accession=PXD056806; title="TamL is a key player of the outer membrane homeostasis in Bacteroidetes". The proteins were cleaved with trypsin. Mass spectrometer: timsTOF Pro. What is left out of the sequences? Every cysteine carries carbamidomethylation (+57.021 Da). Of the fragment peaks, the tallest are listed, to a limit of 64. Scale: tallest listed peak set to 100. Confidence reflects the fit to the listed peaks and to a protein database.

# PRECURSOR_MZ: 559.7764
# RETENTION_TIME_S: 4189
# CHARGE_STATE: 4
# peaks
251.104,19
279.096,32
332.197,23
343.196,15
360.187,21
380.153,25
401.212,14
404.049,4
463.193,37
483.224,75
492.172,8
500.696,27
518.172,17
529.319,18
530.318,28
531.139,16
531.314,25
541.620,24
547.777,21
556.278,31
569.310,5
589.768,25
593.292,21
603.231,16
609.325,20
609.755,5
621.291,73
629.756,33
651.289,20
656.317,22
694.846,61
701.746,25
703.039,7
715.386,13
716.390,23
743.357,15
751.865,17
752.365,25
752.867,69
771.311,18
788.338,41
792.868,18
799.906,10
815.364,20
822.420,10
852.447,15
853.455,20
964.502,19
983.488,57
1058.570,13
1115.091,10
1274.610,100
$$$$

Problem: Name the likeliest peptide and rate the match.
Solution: LQTDYIDLYQMHWPERK (near certain, 99%)

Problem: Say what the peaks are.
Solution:
- b3, 343.196
- y8++, 556.278
- a5, 593.292
- b5, 621.291
- y5, 715.386
- y11-NH3++, 743.357
- y11++, 751.865
- y11++ 13C, 752.365
- y6, 852.447
- y7, 983.488
- y9, 1274.610

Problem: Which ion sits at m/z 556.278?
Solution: m/z 556.278: y8++, the last 8 residues (QMHWPERK), charge 2+.

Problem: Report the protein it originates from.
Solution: Protein tas (SAMN05444388_10822, A0A1M5R730), residues 120 to 136 (shared; other genes: 1).